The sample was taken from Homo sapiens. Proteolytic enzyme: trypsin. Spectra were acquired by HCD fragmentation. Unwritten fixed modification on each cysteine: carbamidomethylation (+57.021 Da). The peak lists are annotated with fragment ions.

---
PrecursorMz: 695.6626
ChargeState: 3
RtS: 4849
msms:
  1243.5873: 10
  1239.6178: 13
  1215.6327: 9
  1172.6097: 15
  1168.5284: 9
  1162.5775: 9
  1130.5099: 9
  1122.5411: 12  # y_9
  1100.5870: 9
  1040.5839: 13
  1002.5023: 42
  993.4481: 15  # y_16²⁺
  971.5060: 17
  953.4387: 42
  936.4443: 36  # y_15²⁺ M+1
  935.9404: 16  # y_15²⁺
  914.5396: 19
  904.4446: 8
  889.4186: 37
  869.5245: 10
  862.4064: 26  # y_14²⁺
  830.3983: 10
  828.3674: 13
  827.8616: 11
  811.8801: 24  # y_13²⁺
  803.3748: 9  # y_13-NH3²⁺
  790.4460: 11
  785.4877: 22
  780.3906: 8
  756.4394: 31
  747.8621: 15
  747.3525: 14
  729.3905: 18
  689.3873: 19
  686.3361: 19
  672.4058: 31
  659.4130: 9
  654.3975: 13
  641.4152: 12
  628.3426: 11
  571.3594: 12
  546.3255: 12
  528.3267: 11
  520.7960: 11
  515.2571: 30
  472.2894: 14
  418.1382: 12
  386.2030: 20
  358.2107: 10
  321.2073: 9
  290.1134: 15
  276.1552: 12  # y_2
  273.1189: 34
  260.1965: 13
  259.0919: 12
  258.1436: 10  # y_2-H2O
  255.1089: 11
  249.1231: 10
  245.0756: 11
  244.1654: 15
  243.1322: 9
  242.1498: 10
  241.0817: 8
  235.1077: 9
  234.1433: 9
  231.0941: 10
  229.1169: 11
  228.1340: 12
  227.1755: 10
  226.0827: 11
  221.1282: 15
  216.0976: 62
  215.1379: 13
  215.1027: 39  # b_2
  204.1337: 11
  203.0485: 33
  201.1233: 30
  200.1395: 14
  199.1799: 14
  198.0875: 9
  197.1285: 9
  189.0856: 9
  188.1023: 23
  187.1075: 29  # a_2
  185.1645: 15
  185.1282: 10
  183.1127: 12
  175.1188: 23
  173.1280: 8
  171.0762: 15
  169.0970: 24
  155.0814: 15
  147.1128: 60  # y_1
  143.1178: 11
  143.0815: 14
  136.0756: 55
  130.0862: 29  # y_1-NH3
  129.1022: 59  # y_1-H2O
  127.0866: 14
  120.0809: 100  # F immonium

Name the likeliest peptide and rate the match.
VDFTEEEINNM(ox)KTELEK
Chance of being right: 99%
Also possible: n/a

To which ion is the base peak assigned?
m/z: 120.0809 | Ion: F immonium | Description: the immonium ion of phenylalanine